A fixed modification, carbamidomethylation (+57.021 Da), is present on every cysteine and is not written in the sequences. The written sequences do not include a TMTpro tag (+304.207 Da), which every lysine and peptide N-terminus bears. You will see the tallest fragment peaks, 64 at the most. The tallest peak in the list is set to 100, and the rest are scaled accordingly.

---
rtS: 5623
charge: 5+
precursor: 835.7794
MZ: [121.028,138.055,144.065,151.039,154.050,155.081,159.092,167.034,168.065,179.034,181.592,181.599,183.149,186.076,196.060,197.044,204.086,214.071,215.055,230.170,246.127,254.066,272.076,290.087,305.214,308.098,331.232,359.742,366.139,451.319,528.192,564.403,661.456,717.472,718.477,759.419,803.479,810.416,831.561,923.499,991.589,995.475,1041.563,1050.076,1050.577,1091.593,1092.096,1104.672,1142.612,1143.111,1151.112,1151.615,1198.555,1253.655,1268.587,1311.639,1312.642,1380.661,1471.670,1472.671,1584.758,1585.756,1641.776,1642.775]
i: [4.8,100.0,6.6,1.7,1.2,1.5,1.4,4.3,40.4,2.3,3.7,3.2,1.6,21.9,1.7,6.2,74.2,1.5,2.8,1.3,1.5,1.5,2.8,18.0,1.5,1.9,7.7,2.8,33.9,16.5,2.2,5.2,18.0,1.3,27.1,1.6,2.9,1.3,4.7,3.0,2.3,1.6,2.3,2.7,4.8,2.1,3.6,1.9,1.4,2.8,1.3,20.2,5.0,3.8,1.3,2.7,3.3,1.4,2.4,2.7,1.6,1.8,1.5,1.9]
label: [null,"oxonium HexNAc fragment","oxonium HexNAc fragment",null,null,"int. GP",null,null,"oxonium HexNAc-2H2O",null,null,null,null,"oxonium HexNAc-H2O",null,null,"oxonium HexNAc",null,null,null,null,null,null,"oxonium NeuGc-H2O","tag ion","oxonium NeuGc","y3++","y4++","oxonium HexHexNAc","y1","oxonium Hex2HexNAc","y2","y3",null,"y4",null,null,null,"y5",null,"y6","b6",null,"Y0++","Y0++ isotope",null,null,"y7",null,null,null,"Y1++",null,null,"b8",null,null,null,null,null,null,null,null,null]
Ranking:
#1 N[Glycan:HexNAc4Hex4NeuGc2]STLCDLCIGPLK with an M+1 precursor (confidence 90%)
Chemical formula: C156[13C]14H283N25[15N]4O85S2 | Backbone bonds with an ion: 7 of 12 | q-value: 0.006 | Precursor neutral mass: 4173.861 Da (M+1 peak)

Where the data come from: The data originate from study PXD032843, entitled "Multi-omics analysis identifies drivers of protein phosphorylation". The sample material stems from Mus musculus. Conditions of this sample: strain: Collaborative Cross strains (mixed in multiplex); material: heart; treatment: fasted 6 hours; extract: Fe-NTA phosphopeptide enrichment; multiplexed samples: male and female mice of 58 Collaborative Cross strains plus pooled reference. Protease: trypsin. Which fragmentation method? HCD.